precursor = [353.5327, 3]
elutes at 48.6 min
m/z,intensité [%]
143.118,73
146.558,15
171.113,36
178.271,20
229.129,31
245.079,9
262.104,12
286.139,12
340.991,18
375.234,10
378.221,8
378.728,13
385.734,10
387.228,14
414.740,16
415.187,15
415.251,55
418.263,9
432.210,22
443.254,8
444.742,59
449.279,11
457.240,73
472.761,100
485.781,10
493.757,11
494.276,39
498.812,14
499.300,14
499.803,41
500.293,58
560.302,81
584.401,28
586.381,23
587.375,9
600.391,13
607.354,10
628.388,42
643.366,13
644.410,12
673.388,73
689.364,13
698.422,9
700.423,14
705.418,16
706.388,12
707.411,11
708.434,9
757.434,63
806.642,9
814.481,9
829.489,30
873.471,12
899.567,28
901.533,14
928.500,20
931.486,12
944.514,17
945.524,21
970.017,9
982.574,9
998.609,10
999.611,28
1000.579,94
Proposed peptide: AVDEKLRDL [0.99]
Chemical formula: C45H79N13O16
Bonds covered: 8 of 8
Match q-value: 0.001
Protein: Apolipoprotein C-II (APOC2, P02655)
Location: 66-74
Protein's organism: Homo sapiens
Residues the ladder does not order: none
Ions assigned: 143.118 is a2 | 171.113 is b2 | 245.079 is internal-DE | 286.139 is b3 | 378.221 is y6-H2O 2+ | 387.228 is y6 2+ | 415.187 is b4 | 415.251 is c7 2+ | 432.210 is c4 | 444.742 is y7 2+ | 472.761 is c8 2+ | 494.276 is y8 2+ | 500.293 is z4 | 560.302 is c5 | 628.388 is z5 | 644.410 is y5 | 673.388 is c6 | 757.434 is z6 | 829.489 is c7 | 873.471 is z7+H | 944.514 is c8 | 945.524 is c8 isotope

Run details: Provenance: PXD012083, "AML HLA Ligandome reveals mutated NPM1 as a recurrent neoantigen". Material from Homo sapiens was analysed. Sample conditions: clinical group: acute myeloid leukemia; extract: HLA-bound peptides (immunoprecipitation). Enzyme field: none; sample not digested. Ion dissociation was performed by EThcD.